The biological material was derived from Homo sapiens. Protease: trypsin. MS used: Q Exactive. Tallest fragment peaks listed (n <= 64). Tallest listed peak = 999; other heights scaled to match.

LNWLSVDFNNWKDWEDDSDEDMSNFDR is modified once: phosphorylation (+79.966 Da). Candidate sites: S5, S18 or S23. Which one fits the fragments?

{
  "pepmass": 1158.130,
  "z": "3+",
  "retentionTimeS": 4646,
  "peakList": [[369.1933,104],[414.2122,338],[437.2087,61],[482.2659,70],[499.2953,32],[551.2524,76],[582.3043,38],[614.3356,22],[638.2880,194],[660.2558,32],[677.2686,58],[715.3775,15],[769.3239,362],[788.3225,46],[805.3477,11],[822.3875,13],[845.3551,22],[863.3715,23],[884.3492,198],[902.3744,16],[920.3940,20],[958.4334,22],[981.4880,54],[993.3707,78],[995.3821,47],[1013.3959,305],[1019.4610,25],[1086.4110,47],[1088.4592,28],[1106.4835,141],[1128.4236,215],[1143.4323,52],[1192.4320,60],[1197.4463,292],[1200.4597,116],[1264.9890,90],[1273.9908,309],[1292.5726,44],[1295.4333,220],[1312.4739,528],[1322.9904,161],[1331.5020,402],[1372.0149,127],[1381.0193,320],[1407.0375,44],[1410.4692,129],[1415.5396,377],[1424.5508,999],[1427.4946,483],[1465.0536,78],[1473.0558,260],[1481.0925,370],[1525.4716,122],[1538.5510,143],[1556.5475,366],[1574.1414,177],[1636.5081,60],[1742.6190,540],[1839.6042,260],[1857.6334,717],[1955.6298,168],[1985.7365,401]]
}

y6 at 769.3239, y8 at 1013.3959 and y9 at 1128.4236 will fit S18 but will not fit S23. Judged by y10 at 1295.4333, y20++ at 1322.9904 and y15 at 1955.6298, the fit is to S18 and not to S5. It is on S18, making the peptide LNWLSVDFNNWKDWEDDS(ph)DEDMSNFDR.

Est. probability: 99%
Interpreted peaks: 437.2087 y3 | 551.2524 y4 | 638.2880 y5 | 769.3239 y6 | 884.3492 y7 | 1013.3959 y8 | 1128.4236 y9 | 1295.4333 y10 | 1410.4692 y11 | 1525.4716 y12 | 1955.6298 y15 | 1192.4320 y18++ | 1322.9904 y20++ | 414.2122 b3 | 614.3356 b5 | 995.3821 y8-H2O | 1197.4463 y10-H3PO4 | 1312.4739 y11-H3PO4 | 1427.4946 y12-H3PO4 | 1556.5475 y13-H3PO4 | 1636.5081 y13-H2O | 1742.6190 y14-H3PO4 | 1857.6334 y15-H3PO4 | 1985.7365 y16-H3PO4 | 993.3707 y16-H3PO4++ | 1086.4110 y17-H3PO4++ | 1143.4323 y18-H3PO4++ | 1200.4597 y19-H3PO4++ | 1273.9908 y20-H3PO4++ | 1331.5020 y21-H3PO4++ | 1381.0193 y22-H3PO4++ | 1424.5508 y23-H3PO4++ | 1465.0536 y23-NH3++ | 1481.0925 y24-H3PO4++ | 1574.1414 y25-H3PO4++